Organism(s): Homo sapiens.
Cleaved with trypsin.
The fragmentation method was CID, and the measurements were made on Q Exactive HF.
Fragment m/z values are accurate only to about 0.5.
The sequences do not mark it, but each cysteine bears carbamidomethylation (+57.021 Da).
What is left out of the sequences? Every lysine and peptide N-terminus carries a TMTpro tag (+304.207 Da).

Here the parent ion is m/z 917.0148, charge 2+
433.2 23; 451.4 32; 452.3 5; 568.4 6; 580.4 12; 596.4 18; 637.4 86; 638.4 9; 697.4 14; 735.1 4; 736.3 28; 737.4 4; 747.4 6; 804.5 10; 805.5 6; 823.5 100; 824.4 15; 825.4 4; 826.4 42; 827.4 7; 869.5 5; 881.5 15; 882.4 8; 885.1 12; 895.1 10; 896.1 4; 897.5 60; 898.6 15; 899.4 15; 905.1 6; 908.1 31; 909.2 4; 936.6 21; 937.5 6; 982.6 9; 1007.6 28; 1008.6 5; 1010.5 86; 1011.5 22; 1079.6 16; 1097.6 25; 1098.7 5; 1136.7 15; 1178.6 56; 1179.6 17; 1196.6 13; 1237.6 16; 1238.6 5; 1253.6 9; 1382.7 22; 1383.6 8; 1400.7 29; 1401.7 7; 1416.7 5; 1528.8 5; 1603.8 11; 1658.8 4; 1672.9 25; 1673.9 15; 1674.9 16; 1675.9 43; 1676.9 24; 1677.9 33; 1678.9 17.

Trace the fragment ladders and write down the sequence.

Precursor m/z = 917.0148, charge = 2+, neutral mass = 1832.015 Da.

y series read C-terminus first; origin at water plus a proton (19.018):
y1 451.4: +432.4 = K(+304.21)
y2 580.4: +129.0 = E
y3 637.4: +57.0 = G
y4 736.3: +98.9 = V
y5 823.5: +87.2 = S
y6 936.6: +113.1 = L/I
y7 1007.6: +71.0 = A
y8 1136.7: +129.1 = E
y9 1237.6: +100.9 = T
y10 1400.7: +163.1 = Y
Remaining mass between the last y ion and MH+: 432.3 = Q with the terminal +304.21

We read the b series from the N-terminus, starting from a proton (1.007):
b1 433.2: +432.2 = Q with the terminal +304.21
b2 596.4: +163.2 = Y
b3 697.4: +101.0 = T
b4 826.4: +129.0 = E
b5 897.5: +71.1 = A
b6 1010.5: +113.0 = L/I
b7 1097.6: +87.1 = S
b8 1196.6: +99.0 = V
b9 1253.6: +57.0 = G
b10 1382.7: +129.1 = E
Interval from the last b ion to the full peptide (MH+ less H2O): 432.3 = K(+304.21)

matched_peptide = QYTEAISVGEK; calculated_mass = 1832.018 Da. Telling L from I takes more than these masses.

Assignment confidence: confident, 99%
Explained peaks: 451.4: y1, 580.4: y2, 637.4: y3, 736.3: y4, 823.5: y5, 936.6: y6, 1007.6: y7, 1136.7: y8, 1237.6: y9, 1400.7: y10, 433.2: b1, 596.4: b2, 697.4: b3, 826.4: b4, 897.5: b5, 1010.5: b6, 1097.6: b7, 1196.6: b8, 1253.6: b9, 1382.7: b10, 1079.6: b7-H2O, 1178.6: b8-H2O, 568.4: a2, 869.5: a5, 982.6: a6, 908.1: parent-H2O^2, 452.3: y1 isotope, 638.4: y3 isotope, 737.4: y4 isotope, 824.4: y5 isotope, 827.4: b4 isotope, 898.6: b5 isotope, 937.5: y6 isotope, 1008.6: y7 isotope, 1011.5: b6 isotope, 1098.7: b7 isotope, 1179.6: b8-H2O isotope, 1238.6: y9 isotope, 1401.7: y10 isotope